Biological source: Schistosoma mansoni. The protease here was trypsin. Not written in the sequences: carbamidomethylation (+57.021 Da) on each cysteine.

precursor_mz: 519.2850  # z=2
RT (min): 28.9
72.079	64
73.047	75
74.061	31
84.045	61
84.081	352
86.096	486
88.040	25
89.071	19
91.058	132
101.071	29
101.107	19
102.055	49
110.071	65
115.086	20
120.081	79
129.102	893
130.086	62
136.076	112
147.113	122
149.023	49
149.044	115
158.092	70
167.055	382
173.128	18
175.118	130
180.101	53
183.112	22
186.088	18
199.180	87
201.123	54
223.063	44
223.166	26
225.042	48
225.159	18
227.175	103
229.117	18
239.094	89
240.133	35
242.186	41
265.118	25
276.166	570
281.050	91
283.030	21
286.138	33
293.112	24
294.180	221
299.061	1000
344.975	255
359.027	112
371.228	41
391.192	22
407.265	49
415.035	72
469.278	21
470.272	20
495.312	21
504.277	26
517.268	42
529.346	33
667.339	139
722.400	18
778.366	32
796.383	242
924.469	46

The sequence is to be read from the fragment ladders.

Precursor m/z 519.2850 at 2+ works out to 1036.555 Da neutral mass.

y ions in order from the C-terminus, measured from water plus a proton (19.018):
y1 175.118: +156.100 = R
y2 276.166: +101.048 = T
y3 391.192: +115.026 = D
y4 504.277: +113.085 = L/I
y5 667.339: +163.062 = Y
y6 796.383: +129.044 = E
y7 924.469: +128.086 = K
Subtract the last y ion from the whole peptide (MH+): 113.09 = L/I

The b ions, taken from the N-terminus, build up from a proton (1.007):
b2 242.186: +241.179 = possibly K + L/I (order not shown)
b3 371.228: +129.042 = E

Matched to LKEYLDTR, 1036.555 Da calc. These steps cannot tell L from I.

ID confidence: 99%
Assignments: 175.12: y1; 276.17: y2; 391.19: y3; 504.28: y4; 667.34: y5; 796.38: y6; 924.47: y7; 242.19: b2; 371.23: b3; 158.09: y1-NH3; 778.37: y6-H2O; 225.16: b2-NH3; 517.27: b4-NH3; 74.06: immonium T; 84.05: immonium E-H2O; 84.08: immonium K-NH3; 86.10: immonium L/I; 88.04: immonium D; 101.11: immonium K; 102.06: immonium E; 136.08: immonium Y